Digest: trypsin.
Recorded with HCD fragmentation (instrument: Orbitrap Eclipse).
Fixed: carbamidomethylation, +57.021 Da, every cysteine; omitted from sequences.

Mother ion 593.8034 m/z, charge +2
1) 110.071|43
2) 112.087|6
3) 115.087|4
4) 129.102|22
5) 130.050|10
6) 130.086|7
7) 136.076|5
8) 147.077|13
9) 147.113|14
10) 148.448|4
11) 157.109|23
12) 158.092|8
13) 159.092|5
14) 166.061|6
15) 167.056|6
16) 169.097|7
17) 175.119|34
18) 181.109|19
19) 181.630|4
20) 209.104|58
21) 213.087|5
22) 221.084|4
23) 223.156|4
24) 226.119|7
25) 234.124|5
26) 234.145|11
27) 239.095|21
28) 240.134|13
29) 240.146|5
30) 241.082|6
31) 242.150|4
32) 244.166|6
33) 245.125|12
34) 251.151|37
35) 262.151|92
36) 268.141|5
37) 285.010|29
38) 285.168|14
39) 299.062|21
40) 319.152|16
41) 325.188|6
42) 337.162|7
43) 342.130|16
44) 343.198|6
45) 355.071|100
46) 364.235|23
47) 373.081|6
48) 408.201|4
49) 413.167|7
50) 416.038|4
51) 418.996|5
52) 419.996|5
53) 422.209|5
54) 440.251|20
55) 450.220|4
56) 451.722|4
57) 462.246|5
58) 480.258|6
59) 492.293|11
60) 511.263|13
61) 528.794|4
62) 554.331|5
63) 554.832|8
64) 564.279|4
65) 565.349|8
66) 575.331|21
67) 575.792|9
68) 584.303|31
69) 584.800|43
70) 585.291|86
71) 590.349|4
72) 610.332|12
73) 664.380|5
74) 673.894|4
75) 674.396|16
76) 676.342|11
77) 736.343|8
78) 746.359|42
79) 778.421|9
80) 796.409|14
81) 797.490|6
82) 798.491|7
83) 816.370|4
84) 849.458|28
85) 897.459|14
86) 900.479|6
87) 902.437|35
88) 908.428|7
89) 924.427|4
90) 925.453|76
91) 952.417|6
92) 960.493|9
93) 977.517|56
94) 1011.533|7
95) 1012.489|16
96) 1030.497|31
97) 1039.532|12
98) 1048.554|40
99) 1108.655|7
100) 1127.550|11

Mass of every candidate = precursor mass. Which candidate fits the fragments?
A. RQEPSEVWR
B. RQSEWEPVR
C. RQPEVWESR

Candidate C. Matching b and y ions: 8 for A, 8 for B and 12 for C.

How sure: near certain, 99%
Assigned peaks:
y1: 175.119
y2: 262.151
y5: 676.342
y7: 902.437
y7^2: 451.722
y8: 1030.497
b2: 285.168
b4: 511.263
b5: 610.332
b6: 796.409
b7: 925.453
b8: 1012.489
y1-H2O: 157.109
y1-NH3: 158.092
y2-NH3: 245.125
b2-NH3: 268.141
b7-NH3: 908.428
a7: 897.459
precursor-H2O^2: 584.800
precursor-NH3^2: 585.291
immonium R-NH3: 112.087
immonium W: 159.092
Probably mixed in: HAQANGFSVVR, charge 2, m/z 593.31; its peaks: b2 209.104, b3 337.162, b4 408.201, y6 664.380, y7 778.421, y8 849.458, y9 977.517, y10 1048.554